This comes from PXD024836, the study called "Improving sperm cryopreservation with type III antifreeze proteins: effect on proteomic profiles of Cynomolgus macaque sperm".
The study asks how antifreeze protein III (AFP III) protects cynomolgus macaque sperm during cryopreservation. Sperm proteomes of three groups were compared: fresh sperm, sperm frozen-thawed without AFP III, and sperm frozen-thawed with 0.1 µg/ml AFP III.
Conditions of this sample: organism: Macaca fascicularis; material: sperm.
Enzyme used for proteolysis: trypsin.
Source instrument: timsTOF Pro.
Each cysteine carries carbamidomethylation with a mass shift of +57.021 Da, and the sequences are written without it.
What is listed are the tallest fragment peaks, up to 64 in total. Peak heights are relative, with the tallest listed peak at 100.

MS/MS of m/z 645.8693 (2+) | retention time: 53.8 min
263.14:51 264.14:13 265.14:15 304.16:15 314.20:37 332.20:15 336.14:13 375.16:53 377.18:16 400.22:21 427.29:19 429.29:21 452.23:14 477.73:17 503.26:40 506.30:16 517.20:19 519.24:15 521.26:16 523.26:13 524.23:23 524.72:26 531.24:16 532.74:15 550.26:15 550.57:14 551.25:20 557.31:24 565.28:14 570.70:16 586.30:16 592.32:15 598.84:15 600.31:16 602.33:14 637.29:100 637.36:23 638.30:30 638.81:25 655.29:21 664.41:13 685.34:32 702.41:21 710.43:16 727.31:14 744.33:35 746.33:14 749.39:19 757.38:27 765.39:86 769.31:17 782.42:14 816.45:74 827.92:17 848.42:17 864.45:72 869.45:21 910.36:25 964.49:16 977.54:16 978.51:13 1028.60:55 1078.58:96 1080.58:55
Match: LVTIVKPYNPF
Confidence: very strong, 99%
Chemical formula: C64H99N13O15 | Theoretical neutral mass: 1289.7384 Da | Precursor mass error: -11.1 ppm | Share of listed intensity explained: 37% | Backbone bonds with an ion: 7 of 10 | Observed mass: 1289.724 Da | Termini: one end was not made by the enzyme | Order not shown by the fragments: L1-V2, P7-Y8, P10-F11
Labelled peaks: y2 = 263.14, b3 = 314.20, y3 = 377.18, b4 = 427.29, internal KPYN = 503.26, b9-17(2+) = 506.30, y5 = 637.29, precursor-17(2+) = 637.36, y6 = 765.39, y7 = 864.45, y8 = 977.54, b9 = 1028.60, y9 = 1078.58